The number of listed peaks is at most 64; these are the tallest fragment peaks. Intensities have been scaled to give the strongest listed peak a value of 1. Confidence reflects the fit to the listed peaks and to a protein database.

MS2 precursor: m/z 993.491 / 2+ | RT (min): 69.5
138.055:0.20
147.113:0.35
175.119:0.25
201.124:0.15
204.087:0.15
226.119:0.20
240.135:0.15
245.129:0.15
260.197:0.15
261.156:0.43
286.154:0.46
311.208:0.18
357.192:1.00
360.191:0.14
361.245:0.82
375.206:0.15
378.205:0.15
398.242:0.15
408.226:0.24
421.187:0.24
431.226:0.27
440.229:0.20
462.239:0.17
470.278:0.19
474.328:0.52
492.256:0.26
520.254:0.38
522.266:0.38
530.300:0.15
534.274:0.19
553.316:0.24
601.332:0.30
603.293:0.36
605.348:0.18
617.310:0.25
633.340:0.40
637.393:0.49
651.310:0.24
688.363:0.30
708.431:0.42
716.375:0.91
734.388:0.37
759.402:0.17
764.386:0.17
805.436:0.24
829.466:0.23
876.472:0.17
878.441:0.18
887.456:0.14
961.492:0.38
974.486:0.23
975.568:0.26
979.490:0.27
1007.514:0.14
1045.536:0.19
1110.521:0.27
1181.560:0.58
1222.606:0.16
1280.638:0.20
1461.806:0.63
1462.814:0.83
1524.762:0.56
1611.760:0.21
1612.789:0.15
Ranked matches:
- KVM(+15.99)SPFVAMTNIENFNK [very high, 99%]
Chemical formula: C88H140N22O26S2
Calculated monoisotopic mass: 1984.9751 Da
Share of listed intensity explained: 37%
Bond coverage: 13 of 16
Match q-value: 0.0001
Taxon: Dreissena polymorpha
Order taken from the database: K1-M3, P5-F6
Annotation:
357.192: b3-H2O
1181.560: y10
1524.762: y13
261.156: y2
522.266: y4
961.492: y8-H2O
603.293: b11-NH3++
147.113: y1
1110.521: y9
979.490: y8
805.436: b7
651.310: y5
408.226: y3
1611.760: y14
1280.638: y11
878.441: y7
311.208: b3-CH4SO
876.472: b8
462.239: b4
764.386: y6
1222.606: b11
398.242: b4-CH4SO
375.206: b3
1007.514: b9

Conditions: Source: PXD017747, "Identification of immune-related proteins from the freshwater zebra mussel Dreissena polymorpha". The sample analysed here came from Dreissena polymorpha. Enzymatic digestion was performed using trypsin. Measurements were performed with Q Exactive HF as the instrument.